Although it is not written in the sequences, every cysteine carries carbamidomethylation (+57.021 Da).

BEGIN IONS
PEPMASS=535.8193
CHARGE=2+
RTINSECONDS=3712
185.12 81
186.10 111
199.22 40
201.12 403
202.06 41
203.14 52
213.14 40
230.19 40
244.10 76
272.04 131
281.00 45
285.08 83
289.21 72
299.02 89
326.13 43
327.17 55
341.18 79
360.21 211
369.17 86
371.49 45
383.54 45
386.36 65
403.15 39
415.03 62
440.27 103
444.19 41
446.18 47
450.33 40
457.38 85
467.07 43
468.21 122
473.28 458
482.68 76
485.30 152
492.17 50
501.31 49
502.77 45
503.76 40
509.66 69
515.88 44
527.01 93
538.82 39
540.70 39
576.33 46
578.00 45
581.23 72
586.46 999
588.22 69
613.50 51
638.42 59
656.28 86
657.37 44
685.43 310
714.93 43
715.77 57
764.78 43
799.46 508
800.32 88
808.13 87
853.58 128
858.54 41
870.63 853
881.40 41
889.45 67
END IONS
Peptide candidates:
  SLANVLLANR [almost certain]
Modified residues: none
Calculated monoisotopic mass: 1069.6244 Da
Error: -0.3 ppm
Matched intensity: 64%
Source protein: Ribonuclease inhibitor (Rnh1, Q91VI7)
Location: 384-393
Taxon: Mus musculus
Specificity: one end was not made by the enzyme
Peaks accounted for:
mz,ion
289.21,y2 +NR
360.21,y3 +A
473.28,y4 +L
586.46,y5 +L
685.43,y6 +V
799.46,y7 +N
870.63,y8 +A
201.12,b2 +SL
485.30,b5 +ANV
853.58,y8-NH3
369.17,b4-NH3
468.21,b5-NH3
581.23,b6-NH3
244.10,a3
272.04,b3 or y2-NH3
527.01,precursor-H2O(2+)
800.32,y7 M+1

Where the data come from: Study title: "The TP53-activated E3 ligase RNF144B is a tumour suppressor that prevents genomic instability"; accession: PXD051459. Source organism: Mus musculus. Sample details: material: oncogene-expressing (E1A, HRas G12V) mouse embryonic fibroblasts; genotype: control shRNA (Renilla); medium: DMEM with 10% FBS. Digestion of the proteins employed trypsin. Acquired on Orbitrap Eclipse with HCD. The fragment scans are low resolution (about ±0.5 m/z).